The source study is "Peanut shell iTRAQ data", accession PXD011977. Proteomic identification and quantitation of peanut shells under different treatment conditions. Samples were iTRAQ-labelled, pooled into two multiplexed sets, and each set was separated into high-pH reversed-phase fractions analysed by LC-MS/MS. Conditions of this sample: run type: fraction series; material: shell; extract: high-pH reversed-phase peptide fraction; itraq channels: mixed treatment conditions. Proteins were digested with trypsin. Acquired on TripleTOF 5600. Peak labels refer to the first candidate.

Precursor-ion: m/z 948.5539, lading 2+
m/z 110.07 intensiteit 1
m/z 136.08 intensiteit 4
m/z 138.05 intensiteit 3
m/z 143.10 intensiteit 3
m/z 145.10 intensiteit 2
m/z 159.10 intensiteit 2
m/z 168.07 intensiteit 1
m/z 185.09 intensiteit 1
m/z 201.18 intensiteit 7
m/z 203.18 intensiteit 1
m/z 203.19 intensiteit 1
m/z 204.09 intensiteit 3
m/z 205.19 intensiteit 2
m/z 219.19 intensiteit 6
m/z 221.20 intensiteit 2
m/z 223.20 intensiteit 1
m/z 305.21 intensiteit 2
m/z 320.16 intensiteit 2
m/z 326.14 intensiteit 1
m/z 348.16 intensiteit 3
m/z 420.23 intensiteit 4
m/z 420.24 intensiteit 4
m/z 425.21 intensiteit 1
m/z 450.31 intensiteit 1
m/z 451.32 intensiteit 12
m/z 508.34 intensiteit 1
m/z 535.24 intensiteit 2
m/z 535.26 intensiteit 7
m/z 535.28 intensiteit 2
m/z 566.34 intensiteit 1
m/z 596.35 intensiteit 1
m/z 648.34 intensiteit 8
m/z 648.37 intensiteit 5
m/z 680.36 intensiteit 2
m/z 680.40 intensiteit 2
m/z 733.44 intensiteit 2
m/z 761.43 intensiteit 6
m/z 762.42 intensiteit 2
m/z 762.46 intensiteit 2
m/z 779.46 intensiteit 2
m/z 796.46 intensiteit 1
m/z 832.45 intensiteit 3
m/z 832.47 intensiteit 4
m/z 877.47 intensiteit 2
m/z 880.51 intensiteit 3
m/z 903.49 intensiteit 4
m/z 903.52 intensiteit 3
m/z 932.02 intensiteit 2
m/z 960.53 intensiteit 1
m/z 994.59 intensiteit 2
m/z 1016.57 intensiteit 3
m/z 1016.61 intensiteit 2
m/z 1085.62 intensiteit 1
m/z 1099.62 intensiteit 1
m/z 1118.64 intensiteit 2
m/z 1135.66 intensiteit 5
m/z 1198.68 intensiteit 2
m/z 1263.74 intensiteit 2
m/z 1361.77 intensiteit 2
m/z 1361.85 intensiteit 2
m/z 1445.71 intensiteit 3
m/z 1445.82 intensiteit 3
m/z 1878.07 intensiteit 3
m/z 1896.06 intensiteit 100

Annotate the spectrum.
b1: 420.24
y1: 451.32
b2: 535.26
y2: 566.34
b3: 648.34
y3: 680.40
a4: 733.44
b4: 761.43
y4-NH3: 762.42
y4: 779.46
b5: 832.47
y5: 880.51
b6: 903.52
b7: 1016.61
b8-H2O: 1099.62
y8-NH3: 1118.64
y8: 1135.66
b9-H2O: 1198.68
y10: 1361.85

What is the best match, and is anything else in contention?
(+304.21)-DDLIAALTVNDK(+304.21) 0.99

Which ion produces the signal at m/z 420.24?
m/z 420.24 corresponds to b1, i.e. the first residue (D), charge 1+.

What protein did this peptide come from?
Mitochondrial outer membrane protein porin (Ahy_B04g073346, A0A444ZQB7), residues 167 to 178; it is shared, with other genes numbering 1.